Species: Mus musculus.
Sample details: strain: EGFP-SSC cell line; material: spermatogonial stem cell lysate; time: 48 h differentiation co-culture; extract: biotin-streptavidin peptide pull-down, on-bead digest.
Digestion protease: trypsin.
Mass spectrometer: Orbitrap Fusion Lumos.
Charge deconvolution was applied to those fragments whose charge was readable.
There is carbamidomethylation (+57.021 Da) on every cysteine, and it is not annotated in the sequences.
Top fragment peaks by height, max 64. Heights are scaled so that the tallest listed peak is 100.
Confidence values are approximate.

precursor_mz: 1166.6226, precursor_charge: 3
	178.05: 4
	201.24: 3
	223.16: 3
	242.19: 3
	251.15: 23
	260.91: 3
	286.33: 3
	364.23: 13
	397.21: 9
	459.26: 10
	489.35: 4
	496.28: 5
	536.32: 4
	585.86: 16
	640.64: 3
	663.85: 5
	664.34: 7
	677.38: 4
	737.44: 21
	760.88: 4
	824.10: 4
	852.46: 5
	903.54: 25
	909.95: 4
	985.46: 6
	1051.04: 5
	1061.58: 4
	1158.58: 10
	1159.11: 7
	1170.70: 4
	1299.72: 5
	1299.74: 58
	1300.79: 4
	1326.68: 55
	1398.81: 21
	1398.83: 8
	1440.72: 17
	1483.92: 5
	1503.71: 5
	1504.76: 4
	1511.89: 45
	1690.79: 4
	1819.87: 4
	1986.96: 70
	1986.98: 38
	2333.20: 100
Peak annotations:
mz,ion
737.44,y6
852.46,y7 +D
1326.68,y11
663.85,y11^2
1440.72,y12 +N
909.95,y16^2
1986.96,y18 +PA
251.15,b2 +LH
364.23,b3 +I
903.54,b8
536.32,b10^2 +PA
1170.70,b11 +V
585.86,b11^2
1299.74,b12 +E
1398.81,b13 +V
1511.89,b14 +I
985.46,y18-NH3^2
1504.76,b28-H2O^2
223.16,a2
242.19,int IK
397.21,int PAVE
496.28,int PAVEV
Best candidate: LHIKPSQVPAVEVIPAGASYNPTFEDHQALLR - probable
Formula: C159H249N43O46
Calculated monoisotopic mass: 3496.8467 Da
Error: -0.2 ppm
Backbone bonds with an ion: 13 of 31
Organism: Mus musculus
Measured neutral mass: 3496.846 Da
Order not fixed by the main ion series: L1-H2, K4-V8, P9-A10, P15-A16, G17-Y20, P22-E25, H27-R32